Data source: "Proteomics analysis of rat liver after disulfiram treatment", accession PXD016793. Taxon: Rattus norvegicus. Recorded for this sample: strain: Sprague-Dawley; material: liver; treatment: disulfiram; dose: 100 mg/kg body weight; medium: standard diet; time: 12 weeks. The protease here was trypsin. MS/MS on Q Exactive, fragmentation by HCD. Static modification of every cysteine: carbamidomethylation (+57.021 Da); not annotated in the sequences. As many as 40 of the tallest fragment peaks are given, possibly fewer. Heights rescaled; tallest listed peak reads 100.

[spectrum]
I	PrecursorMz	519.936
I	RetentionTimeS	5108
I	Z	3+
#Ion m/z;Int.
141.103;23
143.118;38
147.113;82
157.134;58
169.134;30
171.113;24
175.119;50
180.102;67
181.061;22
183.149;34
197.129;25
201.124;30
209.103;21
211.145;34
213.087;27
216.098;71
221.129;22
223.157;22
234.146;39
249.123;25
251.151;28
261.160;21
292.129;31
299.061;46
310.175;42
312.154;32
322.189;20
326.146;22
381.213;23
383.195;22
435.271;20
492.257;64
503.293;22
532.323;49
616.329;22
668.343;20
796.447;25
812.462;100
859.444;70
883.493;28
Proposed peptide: LM[Oxidation]TSHLPMHLFSK (strong)
Mods: oxidation on M2 | Elemental formula: C70H112N18O18S2
What each peak is: y1+ = 147.113 | y7+ = 859.444 | y2+ = 234.146 | b2-CH4SO+ = 197.129 | y3+ = 381.213